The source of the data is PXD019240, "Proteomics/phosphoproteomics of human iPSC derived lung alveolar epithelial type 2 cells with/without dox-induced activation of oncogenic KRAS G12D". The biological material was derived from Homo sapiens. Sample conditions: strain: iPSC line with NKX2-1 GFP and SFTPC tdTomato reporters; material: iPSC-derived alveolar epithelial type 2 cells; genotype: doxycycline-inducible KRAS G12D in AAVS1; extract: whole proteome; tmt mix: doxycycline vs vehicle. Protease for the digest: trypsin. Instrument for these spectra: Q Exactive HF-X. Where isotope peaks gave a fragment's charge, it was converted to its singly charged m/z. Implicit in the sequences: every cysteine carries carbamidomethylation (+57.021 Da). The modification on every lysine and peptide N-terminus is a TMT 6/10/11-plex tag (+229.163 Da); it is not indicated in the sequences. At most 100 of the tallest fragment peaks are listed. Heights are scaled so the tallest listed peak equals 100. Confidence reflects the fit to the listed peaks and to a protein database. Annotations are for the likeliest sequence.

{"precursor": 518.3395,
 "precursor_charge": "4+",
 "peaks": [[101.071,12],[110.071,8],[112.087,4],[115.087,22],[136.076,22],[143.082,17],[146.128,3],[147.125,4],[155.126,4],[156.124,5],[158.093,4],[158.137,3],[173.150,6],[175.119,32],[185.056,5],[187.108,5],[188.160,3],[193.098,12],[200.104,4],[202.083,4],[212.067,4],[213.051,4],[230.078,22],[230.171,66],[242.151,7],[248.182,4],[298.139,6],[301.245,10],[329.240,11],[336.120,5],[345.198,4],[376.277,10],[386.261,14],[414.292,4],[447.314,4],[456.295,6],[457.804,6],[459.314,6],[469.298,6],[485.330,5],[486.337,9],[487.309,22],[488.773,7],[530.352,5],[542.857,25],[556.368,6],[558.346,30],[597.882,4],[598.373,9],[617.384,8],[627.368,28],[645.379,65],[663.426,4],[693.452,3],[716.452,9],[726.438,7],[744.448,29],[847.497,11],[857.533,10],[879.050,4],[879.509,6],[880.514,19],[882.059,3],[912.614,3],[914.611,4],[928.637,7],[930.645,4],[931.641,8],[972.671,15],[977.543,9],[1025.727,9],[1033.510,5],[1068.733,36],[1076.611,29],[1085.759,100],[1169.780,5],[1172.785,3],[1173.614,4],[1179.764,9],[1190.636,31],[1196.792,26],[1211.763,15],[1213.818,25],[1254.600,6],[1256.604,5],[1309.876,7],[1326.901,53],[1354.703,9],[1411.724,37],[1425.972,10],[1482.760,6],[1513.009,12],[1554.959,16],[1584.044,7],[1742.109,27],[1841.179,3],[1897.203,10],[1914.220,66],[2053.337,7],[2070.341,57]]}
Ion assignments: 175.119: y1+; 1085.759: y5+; 1213.818: y6+; 1326.901: y7+; 1425.972: y8+; 1513.009: y9+; 1584.044: y10+; 1742.109: y12+; 329.240: b1+; 386.261: b2+; 487.309: b3+; 558.346: b4+; 645.379: b5+; 744.448: b6+; 857.533: b7+; 158.093: y1-NH3+; 1068.733: y5-NH3+; 1196.792: y6-NH3+; 1309.876: y7-NH3+; 469.298: b3-H2O+; 627.368: b5-H2O+; 726.438: b6-H2O+; 301.245: a1+; 459.314: a3+; 530.352: a4+; 617.384: a5+; 716.452: a6+; 2070.341: prec+; 187.108: int. SV; 242.151: int. LQ; 101.071: imm. Q; 112.087: imm. R-NH3; 230.171: cleaved tag
ID: VGTASVLQPVKKR (high)
Mods: only the fixed ones
Elemental formula: C85[13C]12H171N22[15N]3O23
Mass error: -0.2 ppm
Intensity explained: 54%
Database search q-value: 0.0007